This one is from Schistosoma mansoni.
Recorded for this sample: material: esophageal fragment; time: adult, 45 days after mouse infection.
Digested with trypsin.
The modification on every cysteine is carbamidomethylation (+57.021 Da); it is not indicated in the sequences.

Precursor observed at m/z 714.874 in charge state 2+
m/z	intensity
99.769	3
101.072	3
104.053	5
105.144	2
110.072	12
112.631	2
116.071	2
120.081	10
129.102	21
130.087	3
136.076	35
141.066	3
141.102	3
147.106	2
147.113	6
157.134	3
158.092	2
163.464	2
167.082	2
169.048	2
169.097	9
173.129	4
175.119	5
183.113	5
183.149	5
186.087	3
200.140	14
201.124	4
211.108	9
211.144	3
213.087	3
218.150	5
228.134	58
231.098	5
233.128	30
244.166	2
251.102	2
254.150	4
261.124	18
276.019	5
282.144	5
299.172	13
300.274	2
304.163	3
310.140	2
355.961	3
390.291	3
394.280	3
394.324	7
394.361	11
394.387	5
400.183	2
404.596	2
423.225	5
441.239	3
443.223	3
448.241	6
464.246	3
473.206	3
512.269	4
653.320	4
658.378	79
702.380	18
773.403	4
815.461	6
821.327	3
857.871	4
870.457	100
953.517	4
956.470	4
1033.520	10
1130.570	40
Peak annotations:
| m/z | ion |
|---|---|
| 147.113 | y1 |
| 218.150 | y2 |
| 448.241 | y4 |
| 658.378 | y6 |
| 773.403 | y7 |
| 870.457 | y8 |
| 1033.520 | y9 |
| 1130.570 | y10 |
| 228.134 | b2 |
| 299.172 | b3 |
| 129.102 | y1-H2O |
| 130.087 | y1-NH3 |
| 201.124 | y2-NH3 |
| 211.108 | b2-NH3 |
| 282.144 | b3-NH3 |
| 200.140 | a2 |
| 141.102 | internal AP-CO |
| 158.092 | internal NA-CO |
| 169.097 | internal AP |
| 183.149 | internal PI-CO |
| 186.087 | internal NA |
| 211.144 | internal PI |
| 213.087 | internal PD |
| 231.098 | internal TE |
| 233.128 | internal PY-CO |
| 261.124 | internal PY |
| 310.140 | internal PDP |
| 423.225 | internal PDPI |
| 473.206 | internal PYPD |
| 512.269 | internal PITEA |
| 136.076 | imm Y |
Candidate: INAPYPDPITEAK
Estimated probability: 0.99
Alternative assignments: none
Modifications: none
Calculated monoisotopic mass: 1427.7296 Da
Intensity explained: 74%
Bonds covered: 9 of 12
Measured neutral mass: 1427.733 Da
Order taken from the database: I1-N2, P8-I9, T10-E11